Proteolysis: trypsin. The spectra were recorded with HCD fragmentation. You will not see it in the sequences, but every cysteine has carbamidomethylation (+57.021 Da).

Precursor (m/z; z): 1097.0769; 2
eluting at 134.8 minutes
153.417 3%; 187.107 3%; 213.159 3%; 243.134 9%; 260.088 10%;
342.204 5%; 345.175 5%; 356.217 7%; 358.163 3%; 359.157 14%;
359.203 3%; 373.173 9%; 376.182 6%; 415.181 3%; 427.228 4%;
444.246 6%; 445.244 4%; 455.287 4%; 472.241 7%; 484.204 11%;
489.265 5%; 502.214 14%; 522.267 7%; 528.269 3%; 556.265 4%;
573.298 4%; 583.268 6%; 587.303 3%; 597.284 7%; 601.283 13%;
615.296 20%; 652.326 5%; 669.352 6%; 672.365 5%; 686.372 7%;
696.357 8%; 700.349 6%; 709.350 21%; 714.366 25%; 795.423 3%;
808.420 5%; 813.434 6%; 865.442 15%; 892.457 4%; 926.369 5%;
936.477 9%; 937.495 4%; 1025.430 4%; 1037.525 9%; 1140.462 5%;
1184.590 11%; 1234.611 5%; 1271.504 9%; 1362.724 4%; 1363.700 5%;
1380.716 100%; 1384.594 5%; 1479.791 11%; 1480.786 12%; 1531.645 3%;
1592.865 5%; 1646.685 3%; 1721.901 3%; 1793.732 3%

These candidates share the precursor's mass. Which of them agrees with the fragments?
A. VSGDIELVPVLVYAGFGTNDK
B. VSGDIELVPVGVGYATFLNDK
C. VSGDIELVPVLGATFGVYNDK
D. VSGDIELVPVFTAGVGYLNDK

The answer is D.

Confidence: 99%
Ions assigned: 1380.716 -> y(13) | 714.366 -> b(7) | 709.350 -> y(6) | 865.442 -> y(8) | 359.157 -> b(4) | 601.283 -> b(6) | 1480.786 -> y(14) M+1 | 1479.791 -> y(14) | 1184.590 -> y(11) | 260.088 -> int(SGD) | 936.477 -> y(9) | 243.134 -> int(IE) | 373.173 -> int(SGDI) | 1037.525 -> y(10) | 696.357 -> b(7)-H2O | 472.241 -> b(5) | 686.372 -> a(7) | 356.217 -> int(IEL) | 376.182 -> y(3) | 583.268 -> b(6)-H2O | 444.246 -> a(5) | 813.434 -> b(8) | 489.265 -> y(4) | 342.204 -> int(ELV) | 808.420 -> y(7) | 1592.865 -> y(15) | 652.326 -> y(5) | 455.287 -> int(IELV) | 573.298 -> int(PVFTAG) | 445.244 -> int(PVFT) | 187.107 -> b(2) | 358.163 -> int(DIE) | 1721.901 -> y(16) | 795.423 -> b(8)-H2O | 415.181 -> int(GDIE) | 213.159 -> int(LV)